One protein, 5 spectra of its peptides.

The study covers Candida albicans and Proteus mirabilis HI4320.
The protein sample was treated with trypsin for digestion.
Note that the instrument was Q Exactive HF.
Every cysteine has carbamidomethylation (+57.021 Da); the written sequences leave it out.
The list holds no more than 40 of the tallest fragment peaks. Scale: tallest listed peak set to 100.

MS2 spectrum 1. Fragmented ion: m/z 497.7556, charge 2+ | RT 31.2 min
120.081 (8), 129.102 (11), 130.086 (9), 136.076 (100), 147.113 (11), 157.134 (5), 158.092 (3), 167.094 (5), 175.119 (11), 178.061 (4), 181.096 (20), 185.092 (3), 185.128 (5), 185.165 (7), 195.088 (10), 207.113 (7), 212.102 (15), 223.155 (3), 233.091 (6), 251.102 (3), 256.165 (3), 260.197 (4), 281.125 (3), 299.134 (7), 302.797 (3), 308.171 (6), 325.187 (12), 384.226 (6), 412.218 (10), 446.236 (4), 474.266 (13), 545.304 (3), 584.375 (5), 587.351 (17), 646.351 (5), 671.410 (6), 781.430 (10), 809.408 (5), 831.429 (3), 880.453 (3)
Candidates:
* YCSPNIIK: almost certain
Ions assigned: 129.102 y1-H2O, 130.086 y1-NH3, 136.076 imm(Y), 147.113 y1, 260.197 y2, 281.125 internal-SPN-H2O, 299.134 internal-SPN, 325.187 internal-PNI, 412.218 internal-SPNI, 584.375 y5, 671.410 y6
Further peaks fit a co-eluting peptide: IAYTVEAAR, 2+, precursor 497.27. Ions: 175.119 y1, 185.128 b2, 446.236 y4, 545.304 y5, 646.351 y6, 880.453 y8

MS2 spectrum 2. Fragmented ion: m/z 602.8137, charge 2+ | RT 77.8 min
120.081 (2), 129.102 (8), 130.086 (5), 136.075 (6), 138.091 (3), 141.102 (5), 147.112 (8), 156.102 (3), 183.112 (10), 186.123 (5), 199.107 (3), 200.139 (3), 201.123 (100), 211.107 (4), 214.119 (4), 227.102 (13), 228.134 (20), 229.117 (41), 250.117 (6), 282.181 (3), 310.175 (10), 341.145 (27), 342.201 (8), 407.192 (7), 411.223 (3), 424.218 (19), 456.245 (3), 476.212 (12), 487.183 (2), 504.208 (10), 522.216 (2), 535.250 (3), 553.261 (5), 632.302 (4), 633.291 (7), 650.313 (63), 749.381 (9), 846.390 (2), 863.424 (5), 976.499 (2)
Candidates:
* DLLNVPENYK: almost certain
Ions assigned: 129.102 y1-H2O, 130.086 y1-NH3, 136.075 imm(Y), 147.112 y1, 186.123 internal-NV-CO, 199.107 internal-PE-CO, 200.139 internal-LN-CO, 201.123 a2, 211.107 b2-H2O, 214.119 internal-NV, 227.102 internal-PE, 228.134 internal-LN, 229.117 b2, 310.175 y2, 341.145 internal-PEN, 342.201 b3, 407.192 y3-NH3, 424.218 y3, 456.245 b4, 504.208 internal-PENY, 535.250 y4-H2O, 553.261 y4, 632.302 y5-H2O, 633.291 y5-NH3, 650.313 y5, 749.381 y6, 846.390 y7-NH3, 863.424 y7, 976.499 y8

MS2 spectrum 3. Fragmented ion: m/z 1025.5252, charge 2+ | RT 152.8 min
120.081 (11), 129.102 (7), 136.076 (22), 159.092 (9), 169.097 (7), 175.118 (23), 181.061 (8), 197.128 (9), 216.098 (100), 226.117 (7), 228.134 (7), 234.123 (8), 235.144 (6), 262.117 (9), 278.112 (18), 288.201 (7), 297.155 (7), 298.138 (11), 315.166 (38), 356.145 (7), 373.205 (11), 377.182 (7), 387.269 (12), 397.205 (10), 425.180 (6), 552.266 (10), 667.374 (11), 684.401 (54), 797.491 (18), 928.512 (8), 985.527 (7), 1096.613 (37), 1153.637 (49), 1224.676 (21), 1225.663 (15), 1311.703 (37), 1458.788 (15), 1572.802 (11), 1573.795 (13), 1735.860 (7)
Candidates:
* SQVYNFSAGPAMLPAEVLR: almost certain
Ions assigned: 120.081 imm(F), 136.076 imm(Y), 169.097 internal-PA, 175.118 y1, 216.098 b2, 226.117 internal-AGP, 228.134 internal-QV, 234.123 internal-NF-CO, 262.117 internal-NF, 278.112 internal-YN, 288.201 y2, 297.155 b3-H2O, 298.138 b3-NH3, 315.166 b3, 377.182 internal-VYN, 387.269 y3, 397.205 internal-PAEV, 425.180 internal-YNF, 667.374 y6-NH3, 684.401 y6, 797.491 y7, 928.512 y8, 1096.613 y10, 1153.637 y11, 1224.676 y12, 1311.703 y13, 1458.788 y14, 1572.802 y15, 1573.795 y15+i, 1735.860 y16

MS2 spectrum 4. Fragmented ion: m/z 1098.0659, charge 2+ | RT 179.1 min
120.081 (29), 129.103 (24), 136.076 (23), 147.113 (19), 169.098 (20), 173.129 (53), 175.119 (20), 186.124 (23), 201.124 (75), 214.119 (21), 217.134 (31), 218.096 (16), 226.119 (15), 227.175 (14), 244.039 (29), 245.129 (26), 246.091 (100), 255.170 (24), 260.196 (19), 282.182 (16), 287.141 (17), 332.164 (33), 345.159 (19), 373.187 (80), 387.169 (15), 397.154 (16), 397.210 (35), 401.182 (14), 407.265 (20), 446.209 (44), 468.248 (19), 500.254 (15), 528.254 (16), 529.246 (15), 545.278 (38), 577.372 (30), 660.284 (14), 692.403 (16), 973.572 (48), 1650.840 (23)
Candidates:
* SLMNVPFQMSSPALDAVFLK: almost certain
Ions assigned: 120.081 imm(F), 129.103 y1-H2O, 147.113 y1, 169.098 internal-PA, 173.129 a2, 186.124 internal-NV-CO, 201.124 b2, 214.119 internal-NV, 217.134 internal-PF-CO, 218.096 internal-MN-CO, 245.129 internal-PF, 246.091 internal-MN, 260.196 y2, 282.182 internal-PAL, 332.164 b3, 345.159 internal-MNV, 373.187 internal-PFQ, 397.210 internal-PALD, 407.265 y3, 446.209 b4, 468.248 internal-PALDA, 528.254 b5-NH3, 545.278 b5, 577.372 y5, 692.403 y6, 973.572 y9, 1650.840 y15

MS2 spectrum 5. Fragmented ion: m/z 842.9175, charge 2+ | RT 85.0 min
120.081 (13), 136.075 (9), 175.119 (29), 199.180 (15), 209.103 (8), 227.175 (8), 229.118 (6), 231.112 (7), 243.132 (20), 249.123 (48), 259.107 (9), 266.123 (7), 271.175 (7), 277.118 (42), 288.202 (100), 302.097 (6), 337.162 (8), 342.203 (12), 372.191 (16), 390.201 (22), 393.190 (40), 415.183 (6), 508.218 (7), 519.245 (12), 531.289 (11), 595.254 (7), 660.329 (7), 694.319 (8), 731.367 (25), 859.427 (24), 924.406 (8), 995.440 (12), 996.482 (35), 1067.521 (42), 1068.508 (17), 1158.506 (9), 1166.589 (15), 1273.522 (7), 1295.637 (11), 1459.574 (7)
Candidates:
* EFLEVAHQAEQDLR: almost certain
Ions assigned: 120.081 imm(F), 175.119 y1, 209.103 internal-AH, 229.118 internal-EV, 243.132 internal-LE, 249.123 a2, 259.107 b2-H2O, 266.123 internal-HQ, 271.175 y2-NH3, 277.118 b2, 288.202 y2, 337.162 internal-AHQ, 342.203 internal-LEV, 372.191 b3-H2O, 390.201 b3, 519.245 b4, 531.289 y4, 660.329 y5, 731.367 y6, 859.427 y7, 996.482 y8, 1067.521 y9, 1166.589 y10, 1295.637 y11

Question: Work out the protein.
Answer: Phosphoserine aminotransferase (serC, B4ET24, Proteus mirabilis).

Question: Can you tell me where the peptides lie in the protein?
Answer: SQVYNFSAGPAMLPAEVLR (2-20), EFLEVAHQAEQDLR (45-58), DLLNVPENYK (59-68), YCSPNIIK (113-120), SLMNVPFQMSSPALDAVFLK (296-315).

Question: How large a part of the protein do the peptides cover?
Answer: That is 71 of 362 residues, so 20%.